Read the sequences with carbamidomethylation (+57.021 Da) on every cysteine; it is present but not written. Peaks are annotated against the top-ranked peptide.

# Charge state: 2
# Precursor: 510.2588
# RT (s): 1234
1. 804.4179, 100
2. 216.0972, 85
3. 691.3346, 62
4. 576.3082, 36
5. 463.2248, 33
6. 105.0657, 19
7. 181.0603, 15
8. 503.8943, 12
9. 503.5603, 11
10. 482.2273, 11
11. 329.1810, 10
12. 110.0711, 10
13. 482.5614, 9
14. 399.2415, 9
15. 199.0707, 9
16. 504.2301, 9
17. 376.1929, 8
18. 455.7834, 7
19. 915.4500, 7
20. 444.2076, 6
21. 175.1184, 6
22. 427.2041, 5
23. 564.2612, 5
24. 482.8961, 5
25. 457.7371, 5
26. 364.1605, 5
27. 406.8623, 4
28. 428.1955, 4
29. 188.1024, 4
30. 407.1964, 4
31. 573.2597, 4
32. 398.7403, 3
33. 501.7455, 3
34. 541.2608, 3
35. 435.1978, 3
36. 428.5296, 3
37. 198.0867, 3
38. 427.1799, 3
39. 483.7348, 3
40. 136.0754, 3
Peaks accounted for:
175.1184  y1
188.1024  a2
198.0867  b2-H2O
199.0707  b2-NH3
216.0972  b2
329.1810  b3
376.1929  y3
427.1799  b4-NH3
444.2076  b4
457.7371  y8-H2O^2+
463.2248  y4
501.7455  precursor-NH3^2+
576.3082  y5
691.3346  y6
804.4179  y7
915.4500  y8-NH3
Leading candidate: SQLDLSSNR
Confidence: confident, 99%
Modified residues: none
Matched intensity: 70%
Backbone bonds with an ion: 6 of 8
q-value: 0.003
Residues the ladder does not order: S1-Q2, S7-N8

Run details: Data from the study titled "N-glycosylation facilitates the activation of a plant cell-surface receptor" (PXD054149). organism=Arabidopsis thaliana. The study investigates how N-glycosylation of the plant receptor kinase MIK2 promotes recognition of SCOOP peptides and co-receptor BAK1 binding. MIK2-HA was immunopurified from transgenic Arabidopsis seedlings and its N-glycosylation sites were mapped by LC-MS/MS; a single run is provided. The proteins underwent trypsin digestion. Spectra were acquired by HCD fragmentation; the instrument was Orbitrap Fusion Lumos.